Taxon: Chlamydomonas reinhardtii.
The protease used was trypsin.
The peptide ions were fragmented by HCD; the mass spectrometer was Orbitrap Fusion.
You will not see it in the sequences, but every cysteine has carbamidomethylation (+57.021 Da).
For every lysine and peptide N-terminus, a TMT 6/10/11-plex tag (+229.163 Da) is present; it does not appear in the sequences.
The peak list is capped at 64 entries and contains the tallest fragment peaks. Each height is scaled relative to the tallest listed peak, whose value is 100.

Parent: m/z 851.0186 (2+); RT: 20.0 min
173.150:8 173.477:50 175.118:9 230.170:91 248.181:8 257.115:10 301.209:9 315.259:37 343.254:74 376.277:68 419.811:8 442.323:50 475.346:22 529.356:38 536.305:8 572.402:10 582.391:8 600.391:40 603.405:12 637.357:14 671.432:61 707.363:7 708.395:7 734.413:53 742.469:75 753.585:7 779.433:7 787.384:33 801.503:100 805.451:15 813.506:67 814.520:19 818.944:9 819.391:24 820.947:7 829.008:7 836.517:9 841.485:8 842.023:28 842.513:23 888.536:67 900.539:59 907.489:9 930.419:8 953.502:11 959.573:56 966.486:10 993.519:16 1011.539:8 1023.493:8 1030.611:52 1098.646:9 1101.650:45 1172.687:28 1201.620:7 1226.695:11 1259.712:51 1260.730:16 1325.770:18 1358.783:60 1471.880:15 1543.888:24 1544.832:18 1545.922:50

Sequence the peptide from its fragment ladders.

In neutral form, the 2+ precursor at m/z 851.0186 has a mass of 1700.023 Da.

y series, C-terminal end first, starting from the mass of water plus a proton (19.018):
y1 376.277: +357.259 = K(+229.16)
y2 475.346: +99.069 = V
y3 603.405: +128.059 = Q
y5 801.503: +198.098 = a gap that fits P + T (order open)
y6 888.536: +87.033 = S
y7 959.573: +71.037 = A
y8 1030.611: +71.038 = A
y9 1101.650: +71.039 = A
y10 1172.687: +71.037 = A
y11 1259.712: +87.025 = S
y12 1358.783: +99.071 = V
Mass difference, last y ion to MH+: 342.25 = L/I with the terminal +229.16

b ladder as read from the N-terminus, with a proton (1.007) as the base:
b1 343.254: +342.247 = L/I with the terminal +229.16
b2 442.323: +99.069 = V
b3 529.356: +87.033 = S
b4 600.391: +71.035 = A
b5 671.432: +71.041 = A
b6 742.469: +71.037 = A
b7 813.506: +71.037 = A
b8 900.539: +87.033 = S
b10 1098.646: +198.107 = a gap that fits P + T (order open)
b11 1226.695: +128.049 = Q
b12 1325.770: +99.075 = V
Beyond the last b ion, up to the whole peptide (MH+, less water): 357.25 = K(+229.16)

Partial sequence: LVSAAAAS[gap 198.107]QVK. L = Leu or Ile.

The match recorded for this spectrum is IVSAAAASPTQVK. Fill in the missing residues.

198.107: PT, 198.100 by calculation
Peptide mass: 1700.024 Da (calculated).

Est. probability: 99%
Peak identities:
intact tag 230.170
a1 315.259
b1 343.254
y1 376.277
b2 442.323
y2 475.346
b3 529.356
a4 572.402
b4-H2O 582.391
b4 600.391
y3 603.405
b5 671.432
b6 742.469
y5 801.503
b7 813.506
precursor-H2O 2+ 842.023
precursor-NH3 2+ 842.513
y6 888.536
b8 900.539
y7 959.573
y8 1030.611
b10 1098.646
y9 1101.650
y10 1172.687
b11 1226.695
y11 1259.712
b12 1325.770
y12 1358.783